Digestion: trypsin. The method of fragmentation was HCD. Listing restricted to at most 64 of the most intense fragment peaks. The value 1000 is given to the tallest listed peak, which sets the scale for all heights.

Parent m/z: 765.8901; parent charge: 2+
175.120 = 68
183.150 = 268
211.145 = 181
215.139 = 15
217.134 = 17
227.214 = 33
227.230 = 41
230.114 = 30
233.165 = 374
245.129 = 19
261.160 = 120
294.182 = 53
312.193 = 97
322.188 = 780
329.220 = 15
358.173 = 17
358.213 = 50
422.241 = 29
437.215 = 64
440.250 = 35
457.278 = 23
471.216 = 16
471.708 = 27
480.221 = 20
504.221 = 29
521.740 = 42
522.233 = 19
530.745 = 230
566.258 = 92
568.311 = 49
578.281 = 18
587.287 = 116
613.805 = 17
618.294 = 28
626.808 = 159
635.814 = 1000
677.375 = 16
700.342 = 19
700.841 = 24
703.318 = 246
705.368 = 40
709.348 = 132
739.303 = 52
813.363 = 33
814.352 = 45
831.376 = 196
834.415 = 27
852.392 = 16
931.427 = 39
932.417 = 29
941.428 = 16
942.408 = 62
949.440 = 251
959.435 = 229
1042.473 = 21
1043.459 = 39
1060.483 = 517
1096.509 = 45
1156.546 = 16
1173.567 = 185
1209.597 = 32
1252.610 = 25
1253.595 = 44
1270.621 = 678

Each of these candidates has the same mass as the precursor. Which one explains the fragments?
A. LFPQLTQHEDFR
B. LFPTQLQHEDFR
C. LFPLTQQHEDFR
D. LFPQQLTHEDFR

C, i.e. LFPLTQQHEDFR. Matched b and y ions per candidate: 15 for A, 14 for B, 18 for C and 13 for D.

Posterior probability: 99%
Fragment ions:
mz,ion
175.120,y1
183.150,int. PL-CO
211.145,int. PL
215.139,int. LT
217.134,int. FP-CO
230.114,int. TQ
233.165,a2
245.129,int. FP
261.160,b2
294.182,int. PLT-H2O
312.193,int. PLT
322.188,y2
358.173,int. TQQ
358.213,b3
437.215,y3
440.250,int. PLTQ
471.216,y7-H2O²⁺
471.708,y7-NH3²⁺
480.221,y7²⁺
521.740,y8-H2O²⁺
522.233,y8-NH3²⁺
530.745,y8²⁺
566.258,y4
568.311,int. PLTQQ
578.281,y9-H2O²⁺
587.287,y9²⁺
626.808,y10-H2O²⁺
635.814,y10²⁺
700.342,y11-H2O²⁺
700.841,y11-NH3²⁺
703.318,y5
705.368,int. PLTQQH
709.348,y11²⁺
813.363,y6-H2O
814.352,y6-NH3
831.376,y6
941.428,y7-H2O
942.408,y7-NH3
959.435,y7
1042.473,y8-H2O
1043.459,y8-NH3
1060.483,y8
1156.546,y9-NH3
1173.567,y9
1209.597,b10
1252.610,y10-H2O
1253.595,y10-NH3
1270.621,y10